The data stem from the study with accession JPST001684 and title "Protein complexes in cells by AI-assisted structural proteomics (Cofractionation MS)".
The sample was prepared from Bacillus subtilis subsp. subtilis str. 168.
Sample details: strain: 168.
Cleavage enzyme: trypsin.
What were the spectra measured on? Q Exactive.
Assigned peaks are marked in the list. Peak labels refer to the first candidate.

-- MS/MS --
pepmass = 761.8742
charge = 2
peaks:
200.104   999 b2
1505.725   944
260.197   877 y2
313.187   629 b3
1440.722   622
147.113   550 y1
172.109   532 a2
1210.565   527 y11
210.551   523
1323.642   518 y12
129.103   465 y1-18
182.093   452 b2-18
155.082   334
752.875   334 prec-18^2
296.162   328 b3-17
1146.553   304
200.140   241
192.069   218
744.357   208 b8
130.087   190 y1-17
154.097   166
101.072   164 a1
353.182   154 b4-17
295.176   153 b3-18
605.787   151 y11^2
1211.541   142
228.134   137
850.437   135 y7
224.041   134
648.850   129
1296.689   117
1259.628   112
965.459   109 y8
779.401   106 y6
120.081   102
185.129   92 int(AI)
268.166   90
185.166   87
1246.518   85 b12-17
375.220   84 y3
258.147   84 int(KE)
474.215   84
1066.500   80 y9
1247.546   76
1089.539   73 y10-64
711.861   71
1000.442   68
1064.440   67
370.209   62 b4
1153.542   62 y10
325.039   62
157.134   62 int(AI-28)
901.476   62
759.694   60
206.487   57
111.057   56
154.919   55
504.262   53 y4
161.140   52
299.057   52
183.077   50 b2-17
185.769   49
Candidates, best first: {"QAIGSTDAM[+15.9949]KEDLK": "99%"}
Modifications: oxidation on M9
Formula: C62H107N17O25S
Calculated monoisotopic mass: 1521.7345 Da
Error: -0.4 ppm
Intensity explained: 61%
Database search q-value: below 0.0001
Organism: Bacillus subtilis
Precursor neutral mass: 1521.734 Da
Order not shown by the fragments: Q1-A2, M9-K10